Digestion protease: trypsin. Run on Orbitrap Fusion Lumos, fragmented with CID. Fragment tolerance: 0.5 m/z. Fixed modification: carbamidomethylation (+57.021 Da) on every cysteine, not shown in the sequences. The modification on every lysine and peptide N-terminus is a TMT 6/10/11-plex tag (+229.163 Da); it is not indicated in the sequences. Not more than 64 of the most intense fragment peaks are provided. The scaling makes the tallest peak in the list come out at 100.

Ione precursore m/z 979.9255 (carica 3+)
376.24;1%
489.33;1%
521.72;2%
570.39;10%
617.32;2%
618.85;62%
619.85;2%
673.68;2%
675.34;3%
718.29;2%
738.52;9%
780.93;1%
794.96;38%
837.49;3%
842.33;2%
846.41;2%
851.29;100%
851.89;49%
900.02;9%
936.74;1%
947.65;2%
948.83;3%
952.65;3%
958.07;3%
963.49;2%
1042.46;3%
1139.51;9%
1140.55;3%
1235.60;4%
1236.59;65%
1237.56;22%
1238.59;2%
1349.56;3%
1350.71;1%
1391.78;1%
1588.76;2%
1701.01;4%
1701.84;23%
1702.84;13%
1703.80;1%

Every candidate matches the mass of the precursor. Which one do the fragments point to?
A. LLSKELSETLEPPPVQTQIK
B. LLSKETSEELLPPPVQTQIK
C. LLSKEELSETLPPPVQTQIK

B, sequence LLSKETSEELLPPPVQTQIK.

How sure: confident
Peak assignments: 718.29 = y4; 846.41 = y5 +Q; 1042.46 = y7 +PV; 1139.51 = y8 +P; 570.39 = y8++; 1236.59 = y9 +P; 618.85 = y9++; 1349.56 = y10 +L; 675.34 = y10++; 738.52 = b9++; 1588.76 = b10 +L; 794.96 = b10++; 1701.84 = b11 +L; 851.29 = b11++; 900.02 = b12++ +P; 948.83 = b13++ +P; 1140.55 = y8 isotope; 1237.56 = y9 isotope; 1350.71 = y10 isotope; 1702.84 = b11 isotope